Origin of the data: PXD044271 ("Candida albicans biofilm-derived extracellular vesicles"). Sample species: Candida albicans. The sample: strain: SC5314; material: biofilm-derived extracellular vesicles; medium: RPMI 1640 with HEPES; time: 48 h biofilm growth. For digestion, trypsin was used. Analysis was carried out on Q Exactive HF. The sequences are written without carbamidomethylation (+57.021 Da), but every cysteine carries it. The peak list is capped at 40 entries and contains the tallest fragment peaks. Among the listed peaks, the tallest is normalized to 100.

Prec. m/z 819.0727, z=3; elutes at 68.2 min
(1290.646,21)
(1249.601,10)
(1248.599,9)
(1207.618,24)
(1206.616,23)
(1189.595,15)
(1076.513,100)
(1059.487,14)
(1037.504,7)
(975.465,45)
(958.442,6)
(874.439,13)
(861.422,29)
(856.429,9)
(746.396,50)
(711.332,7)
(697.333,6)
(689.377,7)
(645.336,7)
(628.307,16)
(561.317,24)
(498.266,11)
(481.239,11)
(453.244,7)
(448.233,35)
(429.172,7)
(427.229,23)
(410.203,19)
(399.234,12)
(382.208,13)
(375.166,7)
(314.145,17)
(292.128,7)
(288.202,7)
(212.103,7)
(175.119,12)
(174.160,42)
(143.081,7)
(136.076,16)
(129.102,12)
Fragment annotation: y1 at 175.119; y2 at 288.202; y3 at 448.233; y4 at 561.317; y5 at 689.377; y6 at 746.396; y7 at 861.422; y8 at 975.465; y9 at 1076.513; y10 at 1189.595; y11 at 1290.646; b2 at 143.081; b4 at 314.145; b5 at 427.229; b6 at 498.266; b7 at 645.336; b10 at 874.439; b11 at 1037.504; y8-NH3 at 958.442; y9-NH3 at 1059.487; b5-NH3 at 410.203; b6-NH3 at 481.239; b7-NH3 at 628.307; b10-H2O at 856.429; b13-H2O at 1248.599; a5 at 399.234; internal-YQ at 292.128; Imm-Y at 136.076; b13-H2O isotope at 1249.601
Peptide matches:
1. AAGNIAFGTAYQTITNN[Deamidated]GQICLR	99%
Mods: deamidation on N17; Formula: C105H167N31O35S; Intensity explained: 78%; Cleavages seen: 18 of 22; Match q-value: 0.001; Protein: Hyphally regulated cell wall protein 1 (HYR1, Q5AL03); Species: Candida albicans; Measured neutral mass: 2454.196 Da; Residues whose order the peaks leave open: G3-N4, G8-A10